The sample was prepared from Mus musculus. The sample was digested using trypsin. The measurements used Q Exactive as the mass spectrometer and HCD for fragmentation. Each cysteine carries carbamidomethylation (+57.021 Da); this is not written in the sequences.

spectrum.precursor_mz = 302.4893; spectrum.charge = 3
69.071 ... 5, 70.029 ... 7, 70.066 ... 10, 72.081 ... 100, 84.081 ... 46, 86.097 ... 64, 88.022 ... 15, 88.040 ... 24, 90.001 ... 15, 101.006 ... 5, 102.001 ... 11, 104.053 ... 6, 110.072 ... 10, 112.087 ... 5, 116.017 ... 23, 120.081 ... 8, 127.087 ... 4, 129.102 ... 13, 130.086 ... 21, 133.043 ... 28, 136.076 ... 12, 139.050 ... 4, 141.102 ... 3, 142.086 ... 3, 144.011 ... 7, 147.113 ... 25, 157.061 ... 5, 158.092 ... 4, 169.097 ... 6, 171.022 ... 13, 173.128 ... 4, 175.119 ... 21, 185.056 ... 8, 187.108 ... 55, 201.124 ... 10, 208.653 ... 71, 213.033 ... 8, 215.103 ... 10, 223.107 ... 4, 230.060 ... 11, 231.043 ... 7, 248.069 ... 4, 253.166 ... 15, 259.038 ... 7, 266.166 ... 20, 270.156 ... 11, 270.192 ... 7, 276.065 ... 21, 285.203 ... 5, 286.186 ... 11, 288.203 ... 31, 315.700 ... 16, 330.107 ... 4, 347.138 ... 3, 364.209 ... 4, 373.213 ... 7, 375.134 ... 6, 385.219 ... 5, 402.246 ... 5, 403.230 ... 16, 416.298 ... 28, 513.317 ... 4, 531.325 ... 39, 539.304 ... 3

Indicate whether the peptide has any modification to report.
Nope.

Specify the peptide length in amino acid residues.
Number of residues: 7.

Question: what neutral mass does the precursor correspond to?
Neutral mass: 904.446 Da; formula: (m/z − 1.00728) × 3.

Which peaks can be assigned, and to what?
{"y1": 147.113, "y3": 416.298, "y3^2": 208.653, "y4": 531.325, "y4^2": 266.166, "y5^2": 315.700, "y6^2": 373.213, "b2": 276.065, "b3": 375.134, "y1-H2O": 129.102, "y1-NH3": 130.086, "y2-H2O": 285.203, "y2-NH3": 286.186, "y4-H2O": 513.317, "y6-H2O^2": 364.209, "a1": 133.043, "a2": 248.069, "a3": 347.138, "internal DV-CO": 187.108, "internal DV": 215.103, "internal IR": 270.192, "internal DIR": 385.219, "Imm-V": 72.081, "Imm-K-NH3": 84.081, "Imm-L/I": 86.097, "Imm-D": 88.040, "Imm-R-NH3": 112.087}

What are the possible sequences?
CDVDIRK
How sure: confident

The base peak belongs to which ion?
m/z 72.081 is labelled Imm-V, which refers to the immonium ion of valine.

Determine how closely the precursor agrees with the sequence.
Compared with the calculated m/z (302.4885), the error amounts to +2.7 ppm.

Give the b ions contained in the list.
b2 and b3.